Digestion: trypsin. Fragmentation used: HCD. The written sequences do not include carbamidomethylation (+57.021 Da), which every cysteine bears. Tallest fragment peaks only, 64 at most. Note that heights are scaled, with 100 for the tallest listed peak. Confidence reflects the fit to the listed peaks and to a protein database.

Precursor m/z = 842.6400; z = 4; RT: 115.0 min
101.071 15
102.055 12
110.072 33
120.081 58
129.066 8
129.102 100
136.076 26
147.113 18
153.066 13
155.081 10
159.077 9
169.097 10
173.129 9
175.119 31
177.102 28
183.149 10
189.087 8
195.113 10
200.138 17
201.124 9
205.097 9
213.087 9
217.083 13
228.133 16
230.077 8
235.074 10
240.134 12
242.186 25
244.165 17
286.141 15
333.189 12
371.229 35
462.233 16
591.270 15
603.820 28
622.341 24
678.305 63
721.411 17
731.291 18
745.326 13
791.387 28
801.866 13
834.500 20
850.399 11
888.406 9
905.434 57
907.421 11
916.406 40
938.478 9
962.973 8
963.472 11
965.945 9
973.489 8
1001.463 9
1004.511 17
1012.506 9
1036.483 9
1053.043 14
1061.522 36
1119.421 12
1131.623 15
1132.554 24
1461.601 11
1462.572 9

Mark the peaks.
| m/z | ion |
|---|---|
| 101.07 | internal AG-CO |
| 102.06 | E immonium |
| 120.08 | F immonium |
| 129.07 | internal AG |
| 155.08 | internal PG |
| 159.08 | internal AS |
| 173.13 | internal LS-CO |
| 175.12 | y(1)+ |
| 189.09 | internal SE-CO |
| 200.14 | internal IN-CO |
| 201.12 | internal LS |
| 217.08 | internal SE |
| 228.13 | internal IN |
| 230.08 | internal ND |
| 235.07 | internal SM[Oxidation] |
| 242.19 | b(2)+ |
| 286.14 | internal DVA |
| 333.19 | y(3)+ |
| 371.23 | b(3)+ |
| 462.23 | y(4)+ |
| 591.27 | y(5)+ |
| 678.31 | y(6)+ |
| 745.33 | b(14)++ |
| 791.39 | y(7)+ |
| 801.87 | b(15)++ |
| 888.41 | y(8)-NH3+ |
| 905.43 | y(8)+ |
| 916.41 | b(17)++ |
| 965.95 | b(18)++ |
| 1001.46 | b(19)++ |
| 1004.51 | y(9)+ |
| 1012.51 | b(10)-NH3+ |
| 1061.52 | y(10)+ |
| 1132.55 | y(11)+ |

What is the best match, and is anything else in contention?
1. LKEPGGGSFRDDDDINDVASM[Oxidation]AGVNLSEESAR, 0.99

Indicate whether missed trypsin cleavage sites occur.
Missed cleavage count: 2; located after K2 and R10.

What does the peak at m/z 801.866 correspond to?
What appears at m/z 801.866 is b(15)++, namely the first 15 residues (LKEPGGGSFRDDDDI), charge 2+.

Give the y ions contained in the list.
y1, y3, y4, y5, y6, y7, y8, y9, y10 and y11.

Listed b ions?
b2, b3, b14, b15, b17, b18 and b19.